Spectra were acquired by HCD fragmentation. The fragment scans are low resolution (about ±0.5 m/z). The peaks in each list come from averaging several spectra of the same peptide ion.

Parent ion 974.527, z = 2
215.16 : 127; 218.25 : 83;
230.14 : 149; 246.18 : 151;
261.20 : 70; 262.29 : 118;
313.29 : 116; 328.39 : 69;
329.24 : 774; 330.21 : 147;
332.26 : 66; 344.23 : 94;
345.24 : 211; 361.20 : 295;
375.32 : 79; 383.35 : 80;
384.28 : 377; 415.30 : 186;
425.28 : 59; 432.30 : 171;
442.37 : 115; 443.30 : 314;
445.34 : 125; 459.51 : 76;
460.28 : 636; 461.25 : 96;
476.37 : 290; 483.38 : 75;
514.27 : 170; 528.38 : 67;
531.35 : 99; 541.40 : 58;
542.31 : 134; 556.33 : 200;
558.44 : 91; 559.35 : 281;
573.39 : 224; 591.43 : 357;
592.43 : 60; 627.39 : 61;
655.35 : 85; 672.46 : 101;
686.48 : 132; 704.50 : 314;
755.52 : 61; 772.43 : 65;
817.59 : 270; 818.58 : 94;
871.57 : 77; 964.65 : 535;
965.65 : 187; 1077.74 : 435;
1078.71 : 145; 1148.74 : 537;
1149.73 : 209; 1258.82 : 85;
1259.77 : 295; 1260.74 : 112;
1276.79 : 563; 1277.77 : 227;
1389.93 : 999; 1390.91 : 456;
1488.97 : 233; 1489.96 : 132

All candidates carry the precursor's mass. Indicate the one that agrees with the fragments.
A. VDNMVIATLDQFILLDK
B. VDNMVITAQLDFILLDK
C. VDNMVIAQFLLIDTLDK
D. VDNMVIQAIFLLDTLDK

D

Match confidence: 99%
Peak identities:
215.16: b2
262.29: y2
329.24: b3
375.32: y3
432.30: a4
442.37: b4-H2O
443.30: b4-NH3
460.28: b4
461.25: b4 13C
476.37: y4
531.35: a5
541.40: b5-H2O
542.31: b5-NH3
559.35: b5
573.39: y5-H2O
591.43: y5
592.43: y5 13C
655.35: b6-NH3
672.46: b6
686.48: y6-H2O or y12-H2O^2+
704.50: y6
772.43: a7
817.59: y7
818.58: y7 13C
871.57: b8
964.65: y8
1077.74: y9
1078.71: y9 13C
1148.74: y10
1149.73: y10 13C
1258.82: y11-H2O
1259.77: y11-NH3
1260.74: y11-NH3 13C
1276.79: y11
1277.77: y11 13C
1389.93: y12
1390.91: y12 13C
1488.97: y13
1489.96: y13 13C